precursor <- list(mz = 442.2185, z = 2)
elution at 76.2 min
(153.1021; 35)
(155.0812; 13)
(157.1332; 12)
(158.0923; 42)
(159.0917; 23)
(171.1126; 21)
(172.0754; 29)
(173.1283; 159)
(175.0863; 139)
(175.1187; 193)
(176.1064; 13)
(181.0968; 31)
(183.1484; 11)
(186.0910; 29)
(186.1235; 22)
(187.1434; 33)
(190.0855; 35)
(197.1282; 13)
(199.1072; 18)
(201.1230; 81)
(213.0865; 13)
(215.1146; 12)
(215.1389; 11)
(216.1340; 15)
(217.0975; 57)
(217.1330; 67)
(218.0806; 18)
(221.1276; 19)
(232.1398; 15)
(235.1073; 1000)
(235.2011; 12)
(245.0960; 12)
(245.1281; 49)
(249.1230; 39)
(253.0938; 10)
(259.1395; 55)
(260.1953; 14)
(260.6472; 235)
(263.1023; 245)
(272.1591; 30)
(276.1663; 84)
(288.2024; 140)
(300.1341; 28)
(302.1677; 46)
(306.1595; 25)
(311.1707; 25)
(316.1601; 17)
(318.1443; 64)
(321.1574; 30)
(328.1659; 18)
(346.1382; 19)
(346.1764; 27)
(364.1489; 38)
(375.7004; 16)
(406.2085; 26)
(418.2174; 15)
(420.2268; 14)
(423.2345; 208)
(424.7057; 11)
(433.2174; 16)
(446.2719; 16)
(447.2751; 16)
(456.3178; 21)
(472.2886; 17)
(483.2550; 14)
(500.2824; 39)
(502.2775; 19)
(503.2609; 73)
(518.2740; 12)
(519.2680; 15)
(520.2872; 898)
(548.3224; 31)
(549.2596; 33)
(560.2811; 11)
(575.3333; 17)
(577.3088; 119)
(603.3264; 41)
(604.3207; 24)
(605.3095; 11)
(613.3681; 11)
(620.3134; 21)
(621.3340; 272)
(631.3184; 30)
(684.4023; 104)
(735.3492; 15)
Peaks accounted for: 235.1073 a(2), 520.2872 y(4), 621.3340 y(5), 263.1023 b(2), 260.6472 y(4)++, 423.2345 y(3), 175.1187 y(1), 276.1663 y(2), 503.2609 y(4)-NH3, 217.1330 int(PF-CO), 259.1395 y(2)-NH3, 245.1281 int(PF), 302.1677 y(5)-H2O++, 158.0923 y(1)-NH3, 603.3264 y(5)-H2O, 249.1230 int(FT), 364.1489 b(3), 181.0968 int(TP-H2O), 346.1764 int(FTP), 406.2085 y(3)-NH3, 311.1707 y(5)++, 171.1126 int(TP-CO), 502.2775 y(4)-H2O, 221.1276 int(FT-CO), 346.1382 b(3)-H2O, 328.1659 int(FTP-H2O), 199.1072 int(TP), 375.7004 y(6)-H2O++, 433.2174 precursor-H2O++
Peptide: DFTPFTR (99%)
Modified residues: none
Formula: C41H58N10O12
Intensity explained: 68%
Bond coverage: 5 of 6
Neutral mass: 882.422 Da
Residues the ladder does not order: D1-F2

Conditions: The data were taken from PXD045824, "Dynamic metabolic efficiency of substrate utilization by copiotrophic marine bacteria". The study covers Alteromonas macleodii and Ruegeria pomeroyi DSS-3. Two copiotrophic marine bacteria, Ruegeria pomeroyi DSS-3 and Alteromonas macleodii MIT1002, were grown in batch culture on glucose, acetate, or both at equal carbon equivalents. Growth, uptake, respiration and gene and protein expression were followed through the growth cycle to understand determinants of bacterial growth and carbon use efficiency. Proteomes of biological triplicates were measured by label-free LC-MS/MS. The sample: strain: DSS-3; material: cells; medium: acetate. Digestion protease: trypsin. The experiment used Orbitrap Fusion as its mass spectrometer.